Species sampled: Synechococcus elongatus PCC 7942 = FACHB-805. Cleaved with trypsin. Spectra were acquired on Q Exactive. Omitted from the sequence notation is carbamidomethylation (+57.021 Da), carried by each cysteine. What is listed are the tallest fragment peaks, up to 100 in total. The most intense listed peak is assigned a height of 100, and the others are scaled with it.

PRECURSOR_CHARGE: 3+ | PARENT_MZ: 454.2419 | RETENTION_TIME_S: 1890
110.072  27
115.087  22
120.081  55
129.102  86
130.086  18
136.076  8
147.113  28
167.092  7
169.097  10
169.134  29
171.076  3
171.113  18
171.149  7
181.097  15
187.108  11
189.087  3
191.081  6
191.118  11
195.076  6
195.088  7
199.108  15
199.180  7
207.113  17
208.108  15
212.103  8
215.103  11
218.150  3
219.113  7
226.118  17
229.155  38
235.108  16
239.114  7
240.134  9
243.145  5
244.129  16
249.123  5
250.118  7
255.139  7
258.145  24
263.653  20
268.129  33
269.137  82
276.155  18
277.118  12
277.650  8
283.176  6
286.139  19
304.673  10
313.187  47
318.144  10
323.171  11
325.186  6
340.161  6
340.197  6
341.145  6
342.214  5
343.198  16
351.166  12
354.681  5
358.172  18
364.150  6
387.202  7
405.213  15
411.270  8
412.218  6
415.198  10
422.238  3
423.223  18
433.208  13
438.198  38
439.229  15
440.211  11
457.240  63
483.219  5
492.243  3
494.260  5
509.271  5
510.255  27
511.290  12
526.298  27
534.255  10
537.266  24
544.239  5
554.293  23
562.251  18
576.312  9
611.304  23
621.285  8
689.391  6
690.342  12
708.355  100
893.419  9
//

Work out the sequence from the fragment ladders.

A precursor at m/z 454.2419 with charge 3+ means a neutral mass of 1359.704 Da.

y ladder as read from the C-terminus, with water plus a proton (19.018) as the base:
y1 147.113: +128.095 = K
y2 276.155: +129.042 = E
y3 423.223: +147.068 = F
y4 510.255: +87.032 = S
y5 611.304: +101.049 = T
y6 708.355: +97.051 = P
Last y ion to whole peptide (MH+): 652.36 = a gap that this step does not resolve

b ions in order from the N-terminus, measured from a proton (1.007):
b2 215.103: +214.096 = a gap that may be D + V (this step gives no order)
b3 343.198: +128.095 = K
b4 457.240: +114.042 = N
b5 554.293: +97.053 = P

Joining the ladders at b 554.293 and y 708.355: 99.07 = V

From these steps alone: (214.096 Da)KNPVPTSFEK.

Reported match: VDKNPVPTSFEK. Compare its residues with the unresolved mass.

VD accounts for the 214.096 gap (calc. 214.095).
Total: 1359.703 Da calculated, 1359.704 Da from the precursor.

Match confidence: 99%
Peak annotations:
120.081 → Imm-F
129.102 → y(1)-H2O+
130.086 → y(1)-NH3+
147.113 → y(1)+
171.076 → int. TS-H2O
171.113 → int. PT-CO
181.097 → int. PT-H2O
187.108 → a(2)+
189.087 → int. TS
199.108 → int. PT
207.113 → int. SF-CO
212.103 → int. NP
215.103 → b(2)+
235.108 → int. SF
243.145 → int. KN
244.129 → int. DK
249.123 → int. FE-CO
258.145 → y(2)-H2O+
268.129 → int. PTS-H2O
269.137 → b(5)-NH3++
276.155 → y(2)+
277.118 → int. FE
277.650 → b(5)++
286.139 → int. PTS
325.186 → b(3)-H2O+
340.197 → int. KNP
343.198 → b(3)+
354.681 → y(6)++
358.172 → int. DKN
364.150 → int. SFE
405.213 → y(3)-H2O+
423.223 → y(3)+
433.208 → int. PTSF
439.229 → b(4)-H2O+
440.211 → b(4)-NH3+
457.240 → b(4)+
492.243 → y(4)-H2O+
510.255 → y(4)+
526.298 → a(5)+
537.266 → b(5)-NH3+
554.293 → b(5)+
562.251 → int. PTSFE
611.304 → y(5)+
690.342 → y(6)-H2O+
708.355 → y(6)+